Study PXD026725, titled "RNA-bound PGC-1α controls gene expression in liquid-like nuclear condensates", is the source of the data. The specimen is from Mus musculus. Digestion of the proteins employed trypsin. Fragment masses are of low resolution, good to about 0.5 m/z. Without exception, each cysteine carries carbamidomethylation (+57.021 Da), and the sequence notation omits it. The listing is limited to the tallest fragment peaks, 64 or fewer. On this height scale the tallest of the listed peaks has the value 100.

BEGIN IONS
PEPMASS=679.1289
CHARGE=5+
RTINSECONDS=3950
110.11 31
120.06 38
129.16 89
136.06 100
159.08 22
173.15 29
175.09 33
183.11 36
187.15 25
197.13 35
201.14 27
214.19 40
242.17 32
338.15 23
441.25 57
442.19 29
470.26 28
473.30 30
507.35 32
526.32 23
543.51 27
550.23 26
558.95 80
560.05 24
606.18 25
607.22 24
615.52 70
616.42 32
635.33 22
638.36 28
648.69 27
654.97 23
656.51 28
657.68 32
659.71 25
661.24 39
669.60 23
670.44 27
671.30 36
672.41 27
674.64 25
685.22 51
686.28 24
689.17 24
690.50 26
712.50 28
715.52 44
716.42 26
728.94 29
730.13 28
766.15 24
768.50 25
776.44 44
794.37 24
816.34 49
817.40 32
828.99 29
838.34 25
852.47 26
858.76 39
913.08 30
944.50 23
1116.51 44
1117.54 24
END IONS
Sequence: QIISTLYAETSHMESLGTSILGDKMEDHER (very strong)
Calculated monoisotopic mass: 3390.6072 Da
Precursor error: +0.3 ppm
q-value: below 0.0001
From protein: Versican core protein (Vcan, Q62059)
Taxon: Mus musculus
Stretches of unproven order: Q1-I2, I3-L6, Y7-G17, S19-I20, G22-D23, E26-D27, H28-E29
Peak identities:
110.11  Imm-H
136.06  Imm-Y
175.09  y1
214.19  a2
242.17  b2
338.15  b3-NH3
441.25  y3
526.32  b5-NH3
558.95  y9++
615.52  y10++
638.36  b6-H2O
656.51  b6
685.22  y5
686.28  y5 M+1
715.52  y12++
766.15  y13++
816.34  y6
817.40  y6 M+1
913.08  y24+++
944.50  y7
1116.51  y9
1117.54  y9 M+1